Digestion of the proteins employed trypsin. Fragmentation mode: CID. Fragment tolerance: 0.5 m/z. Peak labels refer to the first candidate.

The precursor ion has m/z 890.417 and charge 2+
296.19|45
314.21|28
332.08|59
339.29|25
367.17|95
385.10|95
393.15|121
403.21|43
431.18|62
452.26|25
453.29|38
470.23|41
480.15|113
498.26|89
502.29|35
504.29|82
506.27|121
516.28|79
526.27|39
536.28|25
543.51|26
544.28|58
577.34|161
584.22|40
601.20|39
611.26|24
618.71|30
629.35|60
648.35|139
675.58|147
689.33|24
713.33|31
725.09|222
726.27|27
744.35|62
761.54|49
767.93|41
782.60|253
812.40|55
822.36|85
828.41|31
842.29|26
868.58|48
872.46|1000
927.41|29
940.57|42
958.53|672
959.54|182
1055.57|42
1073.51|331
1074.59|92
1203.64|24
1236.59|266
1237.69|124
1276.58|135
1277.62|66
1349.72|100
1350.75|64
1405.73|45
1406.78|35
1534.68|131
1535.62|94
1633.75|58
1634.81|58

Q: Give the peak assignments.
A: 504.29 [y4]; 958.53 [y8]; 480.15 [y8 2+]; 1073.51 [y9 +D]; 1236.59 [y10 +Y]; 618.71 [y10 2+]; 1349.72 [y11 +L]; 675.58 [y11 2+]; 725.09 [y12 2+ +V]; 782.60 [y13 2+ +D]; 332.08 [b3 +TDD]; 431.18 [b4 +V]; 544.28 [b5 +L]; 822.36 [b7 +YD]; 1276.58 [b11]; 1405.73 [b12 +E]; 1534.68 [b13 +E]; 1633.75 [b14 +V]; 940.57 [y8-H2O]; 1055.57 [y9-H2O]; 314.21 [b3-H2O]; 526.27 [b5-H2O]; 689.33 [b6-H2O]; 403.21 [a4]; 516.28 [a5]; 959.54 [y8 M+1]; 1074.59 [y9 M+1]; 1237.69 [y10 M+1]; 1277.62 [b11 M+1]; 1350.75 [y11 M+1]; 1406.78 [b12 M+1]; 1535.62 [b13 M+1]; 1634.81 [b14 M+1]

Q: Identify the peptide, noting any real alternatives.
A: {"TDDVLYDPNKDEEVK": "confident, 99%"}

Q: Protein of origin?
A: Elongation factor G (SAMN02745229_02341, A0A1M5ZJ88, Butyrivibrio fibrisolvens), residues 331 to 345.

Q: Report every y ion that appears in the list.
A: y4, y8, y9, y10, y11, y12 and y13.

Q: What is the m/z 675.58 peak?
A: Ion y11 2+ is the peak at m/z 675.58: the last 11 residues (LYDPNKDEEVK), charge 2+.